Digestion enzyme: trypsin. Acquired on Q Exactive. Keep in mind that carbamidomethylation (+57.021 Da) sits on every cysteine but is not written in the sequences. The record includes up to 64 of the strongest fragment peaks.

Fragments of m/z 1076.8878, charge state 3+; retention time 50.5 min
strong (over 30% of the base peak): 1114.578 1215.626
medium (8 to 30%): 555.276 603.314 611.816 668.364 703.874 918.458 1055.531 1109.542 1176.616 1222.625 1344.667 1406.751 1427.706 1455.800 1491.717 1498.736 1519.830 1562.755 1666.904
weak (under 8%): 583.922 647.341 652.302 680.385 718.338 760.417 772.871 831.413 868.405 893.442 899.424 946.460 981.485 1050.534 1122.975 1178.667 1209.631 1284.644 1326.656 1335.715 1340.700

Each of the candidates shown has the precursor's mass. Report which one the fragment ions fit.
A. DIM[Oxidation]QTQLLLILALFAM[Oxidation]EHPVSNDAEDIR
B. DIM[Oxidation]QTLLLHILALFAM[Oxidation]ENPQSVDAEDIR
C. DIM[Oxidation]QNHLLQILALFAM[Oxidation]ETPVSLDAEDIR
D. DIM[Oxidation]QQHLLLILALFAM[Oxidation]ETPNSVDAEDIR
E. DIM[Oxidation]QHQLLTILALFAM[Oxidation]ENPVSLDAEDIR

C fits best.

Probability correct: 0.99
Annotation: b9++ (555.28), y5+ (603.31), b10++ (611.82), b11++ (668.36), b12++ (703.87), y6+ (718.34), b13++ (760.42), y14-H2O++ (772.87), y7+ (831.41), b7+ (868.41), y8+ (918.46), b8+ (981.49), b9+ (1109.54), y10+ (1114.58), y11+ (1215.63), b10+ (1222.63), y12-H2O+ (1326.66), b11+ (1335.72), y12+ (1344.67), b12+ (1406.75), y13-CH4SO+ (1427.71), y13+ (1491.72), y14-CH4SO+ (1498.74), b13+ (1519.83), y14+ (1562.76), b14+ (1666.90)